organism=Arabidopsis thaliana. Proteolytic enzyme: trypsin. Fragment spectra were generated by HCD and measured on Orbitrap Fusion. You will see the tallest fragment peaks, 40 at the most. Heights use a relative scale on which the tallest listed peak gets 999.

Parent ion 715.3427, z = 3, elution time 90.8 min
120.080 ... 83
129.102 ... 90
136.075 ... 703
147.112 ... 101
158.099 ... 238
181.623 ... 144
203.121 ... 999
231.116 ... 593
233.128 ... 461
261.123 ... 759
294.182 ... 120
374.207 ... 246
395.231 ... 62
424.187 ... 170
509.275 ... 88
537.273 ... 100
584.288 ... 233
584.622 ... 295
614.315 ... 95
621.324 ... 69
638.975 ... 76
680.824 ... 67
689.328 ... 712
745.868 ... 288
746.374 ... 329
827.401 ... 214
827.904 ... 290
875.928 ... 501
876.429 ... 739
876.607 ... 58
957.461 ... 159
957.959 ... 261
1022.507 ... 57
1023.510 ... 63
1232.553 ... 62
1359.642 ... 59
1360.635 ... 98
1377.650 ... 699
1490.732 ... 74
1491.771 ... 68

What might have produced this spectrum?
  MVYPYLPEEMRNPETFK [99%]

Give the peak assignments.
147.112 y1+, 294.182 y2+, 395.231 y3+, 621.324 y5+, 1022.507 y8+, 1377.650 y11+, 689.328 y11++, 1490.732 y12+, 745.868 y12++, 827.401 y13++, 875.928 y14++, 584.288 y14+++, 957.461 y15++, 231.116 b2+, 129.102 y1-H2O+, 1359.642 y11-H2O+, 203.121 a2+, 233.128 YP-CO internal, 261.123 YP internal, 374.207 PYL internal, 424.187 YPY internal, 537.273 YPYL internal, 120.080 F immonium, 136.075 Y immonium, 584.622 y14+++ iso1, 746.374 y12++ iso1, 827.904 y13++ iso1, 876.429 y14++ iso1, 957.959 y15++ iso1, 1023.510 y8+ iso1